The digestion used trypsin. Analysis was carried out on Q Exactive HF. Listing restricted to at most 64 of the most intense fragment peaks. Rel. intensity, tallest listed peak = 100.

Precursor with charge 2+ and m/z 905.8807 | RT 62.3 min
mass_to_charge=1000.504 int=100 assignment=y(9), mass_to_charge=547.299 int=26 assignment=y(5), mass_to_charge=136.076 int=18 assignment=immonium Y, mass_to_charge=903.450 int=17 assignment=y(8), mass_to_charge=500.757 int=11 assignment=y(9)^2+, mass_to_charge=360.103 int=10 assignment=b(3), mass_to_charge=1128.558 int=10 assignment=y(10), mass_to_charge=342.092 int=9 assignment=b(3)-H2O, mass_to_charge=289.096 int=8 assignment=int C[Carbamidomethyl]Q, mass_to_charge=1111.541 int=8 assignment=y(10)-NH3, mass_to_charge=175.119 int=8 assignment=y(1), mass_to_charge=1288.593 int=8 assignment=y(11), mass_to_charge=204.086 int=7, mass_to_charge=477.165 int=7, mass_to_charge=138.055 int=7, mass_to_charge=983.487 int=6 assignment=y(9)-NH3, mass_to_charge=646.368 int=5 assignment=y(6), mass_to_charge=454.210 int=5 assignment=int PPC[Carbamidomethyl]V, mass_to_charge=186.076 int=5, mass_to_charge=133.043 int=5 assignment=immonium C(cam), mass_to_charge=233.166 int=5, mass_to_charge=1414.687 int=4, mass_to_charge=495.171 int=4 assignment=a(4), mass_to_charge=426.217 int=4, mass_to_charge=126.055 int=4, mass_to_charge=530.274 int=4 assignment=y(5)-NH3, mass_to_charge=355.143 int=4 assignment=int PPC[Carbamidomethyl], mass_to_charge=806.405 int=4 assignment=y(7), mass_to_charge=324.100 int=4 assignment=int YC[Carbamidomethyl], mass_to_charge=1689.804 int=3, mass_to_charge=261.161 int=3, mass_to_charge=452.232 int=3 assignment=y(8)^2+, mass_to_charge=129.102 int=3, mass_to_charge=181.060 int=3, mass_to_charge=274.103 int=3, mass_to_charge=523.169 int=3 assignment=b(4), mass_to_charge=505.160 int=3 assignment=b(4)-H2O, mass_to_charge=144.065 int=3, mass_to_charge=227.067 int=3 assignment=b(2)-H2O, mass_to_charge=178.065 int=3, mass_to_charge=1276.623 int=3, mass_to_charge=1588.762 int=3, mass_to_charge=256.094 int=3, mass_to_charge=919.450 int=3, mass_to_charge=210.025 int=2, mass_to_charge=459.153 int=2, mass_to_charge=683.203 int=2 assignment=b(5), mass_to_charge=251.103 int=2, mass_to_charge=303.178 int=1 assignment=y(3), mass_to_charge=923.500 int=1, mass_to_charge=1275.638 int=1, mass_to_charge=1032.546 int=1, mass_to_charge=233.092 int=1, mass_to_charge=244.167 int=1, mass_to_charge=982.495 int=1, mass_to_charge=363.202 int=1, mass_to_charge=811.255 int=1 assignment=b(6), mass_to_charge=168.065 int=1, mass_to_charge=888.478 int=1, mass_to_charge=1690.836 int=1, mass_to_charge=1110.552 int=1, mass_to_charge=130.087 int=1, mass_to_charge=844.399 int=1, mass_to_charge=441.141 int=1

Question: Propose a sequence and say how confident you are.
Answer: EDDYC[Carbamidomethyl]QPPC[Carbamidomethyl]VPFGAR, probability 99%

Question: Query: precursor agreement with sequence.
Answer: The calculated m/z equals 905.8798; accordingly, the error equals +1.0 ppm.